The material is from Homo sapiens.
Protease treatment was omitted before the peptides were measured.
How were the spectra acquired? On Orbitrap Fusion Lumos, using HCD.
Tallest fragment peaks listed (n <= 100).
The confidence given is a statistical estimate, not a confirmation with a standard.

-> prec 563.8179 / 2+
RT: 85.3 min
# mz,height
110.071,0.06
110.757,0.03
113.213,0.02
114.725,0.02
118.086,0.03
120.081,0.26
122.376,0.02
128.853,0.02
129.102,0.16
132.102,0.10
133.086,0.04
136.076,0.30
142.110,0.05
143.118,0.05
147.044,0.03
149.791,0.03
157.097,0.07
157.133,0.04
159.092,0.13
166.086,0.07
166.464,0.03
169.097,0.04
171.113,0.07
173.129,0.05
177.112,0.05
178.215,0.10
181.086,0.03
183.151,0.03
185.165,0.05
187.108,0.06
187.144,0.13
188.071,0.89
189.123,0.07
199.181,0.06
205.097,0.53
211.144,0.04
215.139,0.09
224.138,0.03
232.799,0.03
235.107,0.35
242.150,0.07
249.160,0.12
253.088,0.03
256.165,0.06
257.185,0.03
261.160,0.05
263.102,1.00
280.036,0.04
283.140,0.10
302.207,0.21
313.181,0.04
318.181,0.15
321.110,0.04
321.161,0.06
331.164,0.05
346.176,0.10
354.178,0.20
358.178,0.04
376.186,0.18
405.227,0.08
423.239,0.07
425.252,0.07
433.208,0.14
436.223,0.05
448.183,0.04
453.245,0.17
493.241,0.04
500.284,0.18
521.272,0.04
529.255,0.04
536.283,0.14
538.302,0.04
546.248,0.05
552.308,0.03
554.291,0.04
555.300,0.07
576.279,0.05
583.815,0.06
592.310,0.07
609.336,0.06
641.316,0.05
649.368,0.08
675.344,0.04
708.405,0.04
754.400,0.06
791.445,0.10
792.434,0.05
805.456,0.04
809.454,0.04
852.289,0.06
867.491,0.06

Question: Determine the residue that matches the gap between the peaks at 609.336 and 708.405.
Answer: A difference of 99.069 is observed; it matches valine (V), residue mass 99.068.

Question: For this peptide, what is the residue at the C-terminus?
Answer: Tryptophan [W].

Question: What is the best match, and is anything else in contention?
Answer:
1. VGVPANAVTLW [0.99]

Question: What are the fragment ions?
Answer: 129.102 is a2; 157.097 is b2; 159.092 is imm W; 205.097 is y1; 256.165 is b3; 283.140 is internal PAN; 318.181 is y2; 354.178 is internal PANA; 453.245 is internal PANAV; 500.284 is y4-H2O; 521.272 is b6-NH3; 538.302 is b6; 554.291 is internal PANAVT; 555.300 is p-NH3^2+; 592.310 is b7-NH3; 609.336 is b7; 708.405 is b8; 791.445 is b9-H2O; 792.434 is b9-NH3; 809.454 is b9

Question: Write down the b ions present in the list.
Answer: b2, b3, b6, b7, b8 and b9.